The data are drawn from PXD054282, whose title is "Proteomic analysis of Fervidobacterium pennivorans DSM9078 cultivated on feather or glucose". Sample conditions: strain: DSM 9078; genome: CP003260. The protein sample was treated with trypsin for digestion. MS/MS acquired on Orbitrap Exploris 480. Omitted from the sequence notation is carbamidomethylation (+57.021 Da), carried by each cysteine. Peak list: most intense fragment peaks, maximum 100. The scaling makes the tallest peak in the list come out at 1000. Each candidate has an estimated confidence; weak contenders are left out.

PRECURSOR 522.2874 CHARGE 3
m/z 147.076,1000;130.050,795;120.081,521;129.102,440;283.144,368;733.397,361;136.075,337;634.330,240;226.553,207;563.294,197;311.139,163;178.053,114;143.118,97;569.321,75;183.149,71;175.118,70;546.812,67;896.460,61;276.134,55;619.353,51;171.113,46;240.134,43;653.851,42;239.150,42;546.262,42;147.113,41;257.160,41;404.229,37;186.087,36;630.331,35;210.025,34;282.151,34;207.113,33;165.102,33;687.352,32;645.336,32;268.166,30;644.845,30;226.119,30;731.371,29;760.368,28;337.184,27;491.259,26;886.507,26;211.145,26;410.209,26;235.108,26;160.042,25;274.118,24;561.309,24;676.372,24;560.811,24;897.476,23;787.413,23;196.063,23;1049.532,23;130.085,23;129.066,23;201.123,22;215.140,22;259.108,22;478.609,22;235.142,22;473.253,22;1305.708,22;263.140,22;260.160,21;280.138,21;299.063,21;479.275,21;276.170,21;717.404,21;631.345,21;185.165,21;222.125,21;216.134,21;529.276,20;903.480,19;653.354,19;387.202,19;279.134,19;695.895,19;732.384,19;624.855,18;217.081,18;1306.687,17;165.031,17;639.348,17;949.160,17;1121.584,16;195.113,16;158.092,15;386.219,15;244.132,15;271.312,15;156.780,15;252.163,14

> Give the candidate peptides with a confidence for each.
KQFSKPIGSFQGIQ (99%)

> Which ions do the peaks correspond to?
147.076 (y1) | 130.050 (y1-NH3) | 120.081 (b2-H2O++) | 619.353 (b5) | 240.134 (b2-NH3) | 239.150 (b2-H2O) | 257.160 (b2) | 404.229 (b3) | 268.166 (PIG internal) | 644.845 (b12-NH3++) | 491.259 (b4) | 886.507 (b8) | 561.309 (b10++ iso1) | 560.811 (b10++) | 129.066 (y1-H2O) | 473.253 (b4-H2O) | 1305.708 (b12) | 260.160 (y2) | 653.354 (b12++) | 387.202 (b3-NH3) | 386.219 (b3-H2O)